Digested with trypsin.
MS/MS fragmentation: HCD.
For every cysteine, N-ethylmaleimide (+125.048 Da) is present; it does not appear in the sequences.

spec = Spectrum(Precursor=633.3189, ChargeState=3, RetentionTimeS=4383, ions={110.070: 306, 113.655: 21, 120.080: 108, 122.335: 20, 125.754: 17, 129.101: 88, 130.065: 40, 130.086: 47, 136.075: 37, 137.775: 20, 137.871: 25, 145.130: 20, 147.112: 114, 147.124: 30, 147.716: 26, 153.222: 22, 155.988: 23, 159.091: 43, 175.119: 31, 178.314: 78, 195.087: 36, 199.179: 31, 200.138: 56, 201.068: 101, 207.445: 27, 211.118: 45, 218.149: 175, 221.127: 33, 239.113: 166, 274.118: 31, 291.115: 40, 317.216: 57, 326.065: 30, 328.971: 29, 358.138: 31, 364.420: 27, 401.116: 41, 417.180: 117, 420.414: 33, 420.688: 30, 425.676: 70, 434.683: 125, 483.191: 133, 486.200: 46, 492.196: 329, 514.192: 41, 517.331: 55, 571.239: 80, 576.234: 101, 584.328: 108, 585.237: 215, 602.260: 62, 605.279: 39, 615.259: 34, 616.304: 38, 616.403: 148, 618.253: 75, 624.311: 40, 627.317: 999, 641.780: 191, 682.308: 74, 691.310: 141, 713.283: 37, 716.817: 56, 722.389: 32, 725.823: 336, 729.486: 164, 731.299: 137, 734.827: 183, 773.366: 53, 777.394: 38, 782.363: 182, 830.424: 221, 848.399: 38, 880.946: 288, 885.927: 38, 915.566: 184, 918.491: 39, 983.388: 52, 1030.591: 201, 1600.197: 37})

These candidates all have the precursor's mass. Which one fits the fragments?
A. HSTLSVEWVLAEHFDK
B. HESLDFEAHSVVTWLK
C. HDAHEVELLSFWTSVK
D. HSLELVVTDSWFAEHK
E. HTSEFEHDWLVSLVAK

(E)
A count of matched b and y ions gives 2 for A, 2 for B, 2 for C, 2 for D and 22 for E.

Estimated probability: 0.99
Annotation: 110.070 -> immonium H, 120.080 -> immonium F, 129.101 -> y1-18, 130.086 -> y1-17, 147.112 -> y1, 159.091 -> immonium W, 200.138 -> y2-18, 211.118 -> a2, 218.149 -> y2, 239.113 -> b2, 317.216 -> y3, 425.676 -> b7-18^2, 434.683 -> b7^2, 483.191 -> b8-18^2, 492.196 -> b8^2, 517.331 -> y5, 576.234 -> b9-18^2, 584.328 -> y10^2, 585.237 -> b9^2, 602.260 -> b5, 616.403 -> y6, 627.317 -> prec-18^3, 641.780 -> b10^2, 682.308 -> b11-18^2, 691.310 -> b11^2, 713.283 -> b6-18, 722.389 -> y12^2, 725.823 -> b12-18^2, 729.486 -> y7, 731.299 -> b6, 734.827 -> b12^2, 782.363 -> b13-18^2, 830.424 -> y14^2, 880.946 -> y15^2, 915.566 -> y8, 983.388 -> b8, 1030.591 -> y9